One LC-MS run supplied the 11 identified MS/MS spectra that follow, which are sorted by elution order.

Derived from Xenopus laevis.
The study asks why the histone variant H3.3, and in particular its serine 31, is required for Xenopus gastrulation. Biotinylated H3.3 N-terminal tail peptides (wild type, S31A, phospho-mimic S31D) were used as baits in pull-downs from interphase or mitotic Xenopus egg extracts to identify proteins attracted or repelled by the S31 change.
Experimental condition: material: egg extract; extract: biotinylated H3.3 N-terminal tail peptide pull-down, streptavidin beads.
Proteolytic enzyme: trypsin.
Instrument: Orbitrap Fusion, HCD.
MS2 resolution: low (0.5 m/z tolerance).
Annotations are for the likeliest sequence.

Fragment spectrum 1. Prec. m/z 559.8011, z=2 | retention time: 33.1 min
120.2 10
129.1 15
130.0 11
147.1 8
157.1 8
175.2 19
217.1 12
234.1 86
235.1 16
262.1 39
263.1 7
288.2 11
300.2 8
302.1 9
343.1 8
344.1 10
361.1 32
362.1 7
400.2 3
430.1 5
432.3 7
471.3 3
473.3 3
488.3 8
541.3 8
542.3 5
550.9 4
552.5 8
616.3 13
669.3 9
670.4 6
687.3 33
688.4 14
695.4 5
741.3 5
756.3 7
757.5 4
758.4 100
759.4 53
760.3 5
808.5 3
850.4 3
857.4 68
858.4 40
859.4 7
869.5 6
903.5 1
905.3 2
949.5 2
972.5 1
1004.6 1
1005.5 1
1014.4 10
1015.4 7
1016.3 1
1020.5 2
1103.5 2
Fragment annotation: y1 +R 175.2, y2 +L 288.2, y4 +EA 488.3, y5 +Q 616.3, y6 +A 687.3, y7 +A 758.4, y8 +V 857.4, b2 +NF 262.1, b3 +V 361.1, b4 +A 432.3, b7 +AQE 760.3, y1-H2O 157.1, y4-NH3 471.3, y6-H2O 669.3, y7-NH3 741.3, b3-H2O 343.1, b3-NH3 344.1, a2 234.1, precursor-H2O 2+ 550.9, b3 iso1 362.1, y6 iso1 688.4, y7 iso1 759.4, y8 iso1 858.4
Best hit: NFVAAQEALR
Probability correct: 99%
Runners-up: -
Modifications: none
Precursor error: -0.3 ppm
Neutral mass: 1117.588 Da
Order not shown by the fragments: N1-F2

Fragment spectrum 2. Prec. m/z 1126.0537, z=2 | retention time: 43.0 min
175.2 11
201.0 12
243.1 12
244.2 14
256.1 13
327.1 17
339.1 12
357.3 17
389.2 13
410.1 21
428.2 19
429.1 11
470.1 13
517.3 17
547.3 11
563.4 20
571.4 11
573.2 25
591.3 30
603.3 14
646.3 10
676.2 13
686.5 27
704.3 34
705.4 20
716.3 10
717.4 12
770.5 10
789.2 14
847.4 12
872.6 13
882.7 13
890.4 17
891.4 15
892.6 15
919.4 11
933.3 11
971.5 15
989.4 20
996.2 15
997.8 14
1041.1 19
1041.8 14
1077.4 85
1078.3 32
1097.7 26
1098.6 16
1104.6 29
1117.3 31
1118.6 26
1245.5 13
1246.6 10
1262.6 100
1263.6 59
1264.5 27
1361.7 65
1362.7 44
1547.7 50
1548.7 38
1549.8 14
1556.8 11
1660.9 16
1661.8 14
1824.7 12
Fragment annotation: y4 389.2, y5 +K 517.3, y6 +E 646.3, y7 +A 717.4, y9 +TD 933.3, y11 +GS 1077.4, y12 2+ +Q 603.3, y13 +G 1262.6, y14 +V 1361.7, y15 +W 1547.7, y16 +L 1660.9, b4 357.3, b5 +A 428.2, b6 +Y 591.3, b7 +L 704.3, b8 +W 890.4, b9 +V 989.4, y2-NH3 201.0, y13-NH3 1245.5, b4-H2O 339.1, b5-H2O 410.1, b6-H2O 573.2, b7-H2O 686.5, b9-H2O 971.5, precursor-H2O 2+ 1117.3, b7 iso1 705.4, y11 iso1 1078.3, y13-NH3 iso1 1246.6, y13 iso1 1263.6, y14 iso1 1362.7, y15 iso1 1548.7, y16 iso1 1661.8
Best hit: TPSAAYLWVGQGSTDAEKNGAK
Probability correct: 99%
Runners-up: -
Modifications: none
Precursor error: +0.5 ppm
Neutral mass: 2250.093 Da
Order not shown by the fragments: T1-A4, G12-S13, T14-D15, N19-K22

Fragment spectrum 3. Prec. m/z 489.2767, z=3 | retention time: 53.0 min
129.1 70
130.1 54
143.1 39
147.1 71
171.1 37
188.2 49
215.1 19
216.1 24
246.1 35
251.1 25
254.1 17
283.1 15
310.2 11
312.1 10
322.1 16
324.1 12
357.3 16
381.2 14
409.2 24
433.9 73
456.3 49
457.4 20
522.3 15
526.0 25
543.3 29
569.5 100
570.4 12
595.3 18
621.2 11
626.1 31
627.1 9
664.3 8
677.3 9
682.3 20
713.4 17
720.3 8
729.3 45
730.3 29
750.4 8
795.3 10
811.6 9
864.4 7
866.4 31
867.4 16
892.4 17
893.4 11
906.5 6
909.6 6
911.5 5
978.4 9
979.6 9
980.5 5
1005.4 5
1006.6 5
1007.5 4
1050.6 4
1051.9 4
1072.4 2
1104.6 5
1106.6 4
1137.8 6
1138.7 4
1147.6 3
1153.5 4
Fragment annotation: y1 +K 147.1, y2 +V 246.1, y4 +PL 456.3, y5 +S 543.3, y6 +W 729.3, y7 +H 866.4, y7 2+ 433.9, y8 +L 979.6, y9 +A 1050.6, y9 2+ 526.0, y10 +S 1137.8, y10 2+ 569.5, y11 2+ +I 626.1, b2 +NT 216.1, y1-H2O 129.1, b3-NH3 312.1, b7-NH3 720.3, a2 188.2, y4 iso1 457.4, y7 iso1 867.4, y8 iso1 980.5, y10 iso1 1138.7
Best hit: NTISALHWSPLVK
Probability correct: 99%
Runners-up: -
Modifications: none
Precursor error: -0.4 ppm
Neutral mass: 1464.808 Da
Order not shown by the fragments: N1-T2, P10-L11

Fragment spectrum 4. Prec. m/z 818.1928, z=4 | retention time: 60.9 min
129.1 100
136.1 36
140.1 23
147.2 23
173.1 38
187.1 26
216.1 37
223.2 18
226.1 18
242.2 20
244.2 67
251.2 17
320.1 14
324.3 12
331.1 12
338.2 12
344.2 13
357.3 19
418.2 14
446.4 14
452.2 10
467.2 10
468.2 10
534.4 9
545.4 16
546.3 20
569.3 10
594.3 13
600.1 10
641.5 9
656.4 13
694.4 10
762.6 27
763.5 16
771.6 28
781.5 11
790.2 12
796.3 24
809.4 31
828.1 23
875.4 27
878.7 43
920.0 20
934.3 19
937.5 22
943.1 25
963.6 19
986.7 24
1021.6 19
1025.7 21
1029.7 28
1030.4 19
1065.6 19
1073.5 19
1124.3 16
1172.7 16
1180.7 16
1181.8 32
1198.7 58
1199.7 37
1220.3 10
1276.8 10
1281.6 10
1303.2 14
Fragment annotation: y1 +K 147.2, y2 +P 244.2, y3 +S 331.1, y4 +S 418.2, y5 +Q 546.3, y8 +SEI 875.4, y11 +PLI 1198.7, y14 2+ +QSK 771.6, y15 2+ +L 828.1, y16 2+ +T 878.7, y19 2+ +SSQ 1029.7, b2 +SK 216.1, b7 796.3, y1-H2O 129.1, y2-H2O 226.1, b12-H2O 1281.6, b17-H2O 2+ 920.0, b18-H2O 2+ 963.6, y11 iso1 1199.7
Best hit: SKPIIQELDTSSSQTLQSKPLISEIQSSPK
Probability correct: 99%
Runners-up: -
Modifications: none
Precursor error: +0.6 ppm
Neutral mass: 3268.742 Da
Order not shown by the fragments: S1-K2, P3-E7, L8-S11, S12-Q14, Q17-K19, P20-I22, S23-I25

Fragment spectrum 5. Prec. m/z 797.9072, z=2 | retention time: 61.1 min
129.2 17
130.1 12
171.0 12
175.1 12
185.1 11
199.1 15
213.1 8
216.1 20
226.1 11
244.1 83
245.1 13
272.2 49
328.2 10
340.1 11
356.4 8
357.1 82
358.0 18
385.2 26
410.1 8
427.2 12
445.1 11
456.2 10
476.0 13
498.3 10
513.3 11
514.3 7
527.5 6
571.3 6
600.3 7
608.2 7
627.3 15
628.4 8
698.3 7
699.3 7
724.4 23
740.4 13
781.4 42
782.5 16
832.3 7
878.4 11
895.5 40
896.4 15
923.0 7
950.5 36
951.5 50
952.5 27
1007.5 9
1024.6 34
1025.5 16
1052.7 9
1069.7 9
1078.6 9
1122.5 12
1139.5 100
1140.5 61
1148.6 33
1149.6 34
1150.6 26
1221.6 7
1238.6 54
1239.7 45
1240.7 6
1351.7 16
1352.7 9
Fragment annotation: y1 +R 175.1, y2 +P 272.2, y3 +L 385.2, y4 +L 498.3, y5 +E 627.3, y6 +P 724.4, y7 +G 781.4, y8 +N 895.5, y9 +E 1024.6, y9 2+ 513.3, y10 +D 1139.5, y11 +V 1238.6, y12 +L 1351.7, b2 +NE 244.1, b3 +L 357.1, b4 +V 456.2, b5 +D 571.3, y8-NH3 878.4, y9-NH3 1007.5, y10-NH3 1122.5, y11-NH3 1221.6, b2-H2O 226.1, b3-NH3 340.1, a2 216.1, b3 iso1 358.0, y7 iso1 782.5, y8 iso1 896.4, y9 iso1 1025.5, y10 iso1 1140.5, y11 iso1 1239.7, y12 iso1 1352.7
Best hit: NELVDENGPELLPR
Probability correct: 99%
Runners-up: -
Modifications: none
Precursor error: -0.0 ppm
Taxon: Xenopus laevis
Neutral mass: 1593.800 Da
Order not shown by the fragments: N1-E2

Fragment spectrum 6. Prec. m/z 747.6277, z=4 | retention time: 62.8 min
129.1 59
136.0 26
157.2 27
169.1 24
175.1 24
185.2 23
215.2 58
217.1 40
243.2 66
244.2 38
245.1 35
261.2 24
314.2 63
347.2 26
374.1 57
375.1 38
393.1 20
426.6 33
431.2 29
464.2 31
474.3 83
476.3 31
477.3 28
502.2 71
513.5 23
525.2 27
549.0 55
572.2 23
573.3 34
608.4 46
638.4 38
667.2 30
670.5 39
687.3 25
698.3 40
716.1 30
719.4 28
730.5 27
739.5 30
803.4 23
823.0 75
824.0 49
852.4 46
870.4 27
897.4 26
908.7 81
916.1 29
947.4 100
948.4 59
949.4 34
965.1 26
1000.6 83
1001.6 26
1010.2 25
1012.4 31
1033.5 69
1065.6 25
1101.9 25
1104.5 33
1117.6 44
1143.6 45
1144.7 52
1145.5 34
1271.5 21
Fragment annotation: y2 +KN 261.2, y3 +L 374.1, y5 +PH 608.4, y8 +PQN 947.4, y8 2+ 474.3, y10 +PV 1143.6, y12 +GA 1271.5, y15 2+ +PFE 823.0, y15 3+ 549.0, y19 2+ 1010.2, b5 525.2, b6 +L 638.4, b8 +MT 870.4, y2-H2O 243.2, b11 2+ or y10 2+ 572.2, y8 iso1 948.4
Best hit: MHAGQLMTVSSSLPFEGAPVPQNPHLKN
Probability correct: 90%
Runners-up: -
Modifications: none
Precursor error: +0.8 ppm
Neutral mass: 2986.482 Da
Order not shown by the fragments: M1-Q5, M7-T8, S10-L13, P14-E16, G17-A18, P19-V20, P21-N23, P24-H25, K27-N28

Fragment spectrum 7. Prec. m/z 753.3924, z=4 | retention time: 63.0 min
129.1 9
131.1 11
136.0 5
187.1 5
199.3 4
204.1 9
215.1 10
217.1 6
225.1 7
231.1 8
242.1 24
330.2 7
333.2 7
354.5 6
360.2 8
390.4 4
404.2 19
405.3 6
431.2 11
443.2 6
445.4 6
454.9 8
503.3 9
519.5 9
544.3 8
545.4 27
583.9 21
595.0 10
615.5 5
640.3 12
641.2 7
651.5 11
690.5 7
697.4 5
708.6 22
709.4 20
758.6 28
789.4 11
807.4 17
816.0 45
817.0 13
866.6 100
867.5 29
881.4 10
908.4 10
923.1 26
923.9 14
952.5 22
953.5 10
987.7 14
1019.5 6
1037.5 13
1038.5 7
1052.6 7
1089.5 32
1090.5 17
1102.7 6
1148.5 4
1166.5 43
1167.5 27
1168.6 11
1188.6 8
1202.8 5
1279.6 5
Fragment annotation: y2 +GK 204.1, y3 +E 333.2, y4 +A 404.2, y5 +V 503.3, y6 +H 640.3, y8 +QI 881.4, y9 +A 952.5, y10 +H 1089.5, y10 2+ 545.4, y11 +V 1188.6, y11 2+ 595.0, y12 2+ +L 651.5, y14 2+ +VD 758.6, y15 2+ +D 816.0, y15 3+ 544.3, y16 2+ +T 866.6, y17 2+ +I 923.1, y18 2+ +E 987.7, y20 2+ +TE 1102.7, y22 2+ +TV 1202.8, b2 +LQ 242.1, b7 807.4, b8 +T 908.4, b8 2+ 454.9, b9 +E 1037.5, b9 2+ 519.5, b10 +E 1166.5, b10 2+ 583.9, b11 +I 1279.6, y1-H2O 129.1, y2-NH3 187.1, b2-NH3 225.1, b9-H2O 1019.5, b10-H2O 1148.5, y4 iso1 405.3, y6 iso1 641.2, y9 iso1 953.5, b9 iso1 1038.5, y10 iso1 1090.5, b10 iso1 1167.5
Best hit: LQVEHTVTEEITDVDLVHAQIHVAEGK
Probability correct: 99%
Runners-up: -
Modifications: none
Precursor error: -0.1 ppm
Neutral mass: 3009.540 Da
Order not shown by the fragments: L1-Q2, V3-H5, T6-V7, V14-D15, Q20-I21, G26-K27

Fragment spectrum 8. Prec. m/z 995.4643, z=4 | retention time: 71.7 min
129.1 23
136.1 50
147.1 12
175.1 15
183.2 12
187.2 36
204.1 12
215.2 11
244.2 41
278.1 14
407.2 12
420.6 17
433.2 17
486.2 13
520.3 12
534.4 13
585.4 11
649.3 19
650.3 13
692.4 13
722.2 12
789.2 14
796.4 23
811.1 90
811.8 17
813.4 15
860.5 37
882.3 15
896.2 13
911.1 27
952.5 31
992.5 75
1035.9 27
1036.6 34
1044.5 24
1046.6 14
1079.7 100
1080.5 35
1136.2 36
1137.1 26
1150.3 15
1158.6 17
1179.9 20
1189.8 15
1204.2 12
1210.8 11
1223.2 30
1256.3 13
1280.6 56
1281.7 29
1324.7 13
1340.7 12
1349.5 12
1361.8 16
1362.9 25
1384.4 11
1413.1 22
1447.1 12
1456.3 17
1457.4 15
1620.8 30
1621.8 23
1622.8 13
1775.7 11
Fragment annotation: y1 +R 175.1, y13 1620.8, y13 2+ 811.1, y14 2+ +V 860.5, y15 2+ +T 911.1, y16 2+ +Y 992.5, y17 2+ +S 1035.9, y18 2+ +S 1079.7, y19 2+ +L 1136.2, y21 2+ +SS 1223.2, y22 2+ +D 1280.6, y24 2+ +TY 1413.1, y25 2+ +S 1456.3, b2 +YN 278.1, b3 +E 407.2, b6 +ENY 813.4, b24 2+ 1349.5, b6-NH3 796.4, b8-NH3 952.5, b24-H2O 2+ 1340.7, y20 2+ or b21 2+ 1179.9, Imm-Y 136.1
Best hit: YNEENYGVVSTYDSSLSSYTVPLEKDNSEEYLKR
Probability correct: 99%
Runners-up: -
Modifications: none
Precursor error: -1.2 ppm
Neutral mass: 3977.828 Da
Order not shown by the fragments: Y1-N2, E4-Y6, G7-V9, T11-Y12, P22-E24, K25-K33

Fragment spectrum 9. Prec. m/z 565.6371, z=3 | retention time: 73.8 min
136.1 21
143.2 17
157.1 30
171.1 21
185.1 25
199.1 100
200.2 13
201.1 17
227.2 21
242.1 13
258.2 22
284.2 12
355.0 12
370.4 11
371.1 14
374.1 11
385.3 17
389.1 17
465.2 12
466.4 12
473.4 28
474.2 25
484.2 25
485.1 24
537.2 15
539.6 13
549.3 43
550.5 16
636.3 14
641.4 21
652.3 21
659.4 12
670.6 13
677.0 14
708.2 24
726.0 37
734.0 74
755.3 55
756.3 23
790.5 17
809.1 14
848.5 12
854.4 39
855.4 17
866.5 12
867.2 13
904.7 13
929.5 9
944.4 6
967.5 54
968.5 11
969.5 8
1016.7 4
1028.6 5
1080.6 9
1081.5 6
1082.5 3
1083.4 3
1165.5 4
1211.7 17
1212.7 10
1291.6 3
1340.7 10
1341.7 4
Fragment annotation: y4 537.2, y5 +D 652.3, y6 +C 755.3, y7 +V 854.4, y8 +L 967.5, y9 +I 1080.6, y10 +M 1211.7, y11 +E 1340.7, b2 +LL 227.2, y12-H2O 2+ 726.0, a2 199.1, b4 or y8 2+ 484.2, Imm-Y 136.1, y6 iso1 756.3, y7 iso1 855.4, y8 iso1 968.5, y9 iso1 1081.5, y10 iso1 1212.7, y11 iso1 1341.7
Best hit: LLQEMILVCDAYRK
Probability correct: 99%
Runners-up: -
Modifications: none
Precursor error: -0.0 ppm
Neutral mass: 1693.889 Da
Order not shown by the fragments: A11-K14

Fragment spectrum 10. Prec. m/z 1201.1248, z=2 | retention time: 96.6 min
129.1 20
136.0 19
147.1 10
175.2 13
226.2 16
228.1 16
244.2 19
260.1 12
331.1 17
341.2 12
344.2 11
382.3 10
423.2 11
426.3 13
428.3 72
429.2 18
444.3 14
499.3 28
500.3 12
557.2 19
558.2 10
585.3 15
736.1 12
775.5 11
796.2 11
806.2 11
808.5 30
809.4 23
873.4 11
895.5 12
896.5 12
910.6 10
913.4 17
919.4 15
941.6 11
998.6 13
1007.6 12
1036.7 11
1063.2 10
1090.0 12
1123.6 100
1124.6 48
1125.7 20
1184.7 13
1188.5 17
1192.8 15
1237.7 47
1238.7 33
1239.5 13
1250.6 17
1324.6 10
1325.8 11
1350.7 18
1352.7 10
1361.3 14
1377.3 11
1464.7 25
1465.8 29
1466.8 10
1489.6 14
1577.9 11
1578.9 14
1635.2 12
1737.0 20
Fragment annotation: y1 +R 175.2, y4 +PVG 428.3, y5 +A 499.3, y8 +PVL 808.5, y9 +S 895.5, y11 +PM 1123.6, y12 +N 1237.7, y13 +L 1350.7, y14 +N 1464.7, y15 +L 1577.9, b2 +GA 129.1, b3 +M 260.1, b4 +A 331.1, b10-H2O 919.4, b15-NH3 1489.6, a13 1250.6, Imm-Y 136.0, y4 iso1 429.2, y5 iso1 500.3, y11 iso1 1124.6, y12 iso1 1238.7
Best hit: GAMAATYSALNLNPMSPVLAPVGR
Probability correct: 99%
Runners-up: -
Modifications: none
Precursor error: +2.4 ppm
Taxon: Xenopus laevis
Neutral mass: 2400.235 Da
Order not shown by the fragments: G1-A2, A5-A9, P14-M15, P17-L19, P21-G23

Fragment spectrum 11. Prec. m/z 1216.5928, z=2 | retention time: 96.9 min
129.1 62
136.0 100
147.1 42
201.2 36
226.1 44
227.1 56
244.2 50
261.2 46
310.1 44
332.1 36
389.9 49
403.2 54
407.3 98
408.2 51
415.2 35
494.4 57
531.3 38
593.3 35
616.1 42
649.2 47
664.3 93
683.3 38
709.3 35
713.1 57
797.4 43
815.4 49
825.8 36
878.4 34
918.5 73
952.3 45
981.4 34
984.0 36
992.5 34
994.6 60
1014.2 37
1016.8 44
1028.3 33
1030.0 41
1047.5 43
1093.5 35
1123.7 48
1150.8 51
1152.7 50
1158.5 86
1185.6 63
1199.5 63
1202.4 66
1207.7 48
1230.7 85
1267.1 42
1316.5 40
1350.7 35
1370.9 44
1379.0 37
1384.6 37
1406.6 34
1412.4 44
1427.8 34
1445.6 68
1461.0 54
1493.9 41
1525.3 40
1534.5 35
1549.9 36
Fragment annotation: y1 +K 147.1, y2 +Y 310.1, y3 +P 407.3, y4 +S 494.4, y6 +GL 664.3, y20 2+ 1152.7, b2 +KP 226.1, b5 +SFA 531.3, y1-H2O 129.1, precursor-H2O 2+ 1207.7, Imm-Y 136.0
Best hit: KPSFAPQNFMFQVMDGLSPYK
Probability correct: 90%
Runners-up: -
Modifications: none
Precursor error: +0.2 ppm
Neutral mass: 2431.171 Da
Order not shown by the fragments: S3-A5, P6-D15, G16-L17